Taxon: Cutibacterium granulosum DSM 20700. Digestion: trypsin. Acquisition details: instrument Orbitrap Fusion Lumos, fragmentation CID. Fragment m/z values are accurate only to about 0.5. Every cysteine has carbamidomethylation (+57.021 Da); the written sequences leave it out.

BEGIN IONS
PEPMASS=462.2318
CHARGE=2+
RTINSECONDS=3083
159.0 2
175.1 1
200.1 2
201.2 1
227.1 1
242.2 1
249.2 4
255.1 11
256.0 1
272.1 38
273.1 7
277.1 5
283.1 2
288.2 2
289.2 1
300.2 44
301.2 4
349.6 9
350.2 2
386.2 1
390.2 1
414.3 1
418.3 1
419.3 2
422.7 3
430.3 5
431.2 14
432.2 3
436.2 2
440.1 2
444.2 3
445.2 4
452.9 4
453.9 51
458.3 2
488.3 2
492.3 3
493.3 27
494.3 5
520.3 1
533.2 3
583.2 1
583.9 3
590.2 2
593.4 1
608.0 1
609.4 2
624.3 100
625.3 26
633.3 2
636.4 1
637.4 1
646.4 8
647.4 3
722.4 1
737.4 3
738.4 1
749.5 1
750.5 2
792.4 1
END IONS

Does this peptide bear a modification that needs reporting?
No reportable modification.

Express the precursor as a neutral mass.
By the relation M = (m/z − 1.00728) × 2, M is 922.449 Da.

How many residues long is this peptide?
7 residues in total.

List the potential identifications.
WLMGFNR, 99%

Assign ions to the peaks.
a(2) 272.1 | b(2)-NH3 283.1 | b(2) 300.2 | y(3)-NH3 419.3 | b(3) 431.2 | b(3) isotope 432.2 | y(4) 493.3 | y(4) isotope 494.3 | y(5) 624.3 | y(5) isotope 625.3 | y(6) 737.4 | y(6) isotope 738.4

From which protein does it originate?
Undecaprenyl pyrophosphate synthase (H641_00150, U1GK99), residues 83 to 89; number of other genes with the same peptide: 1.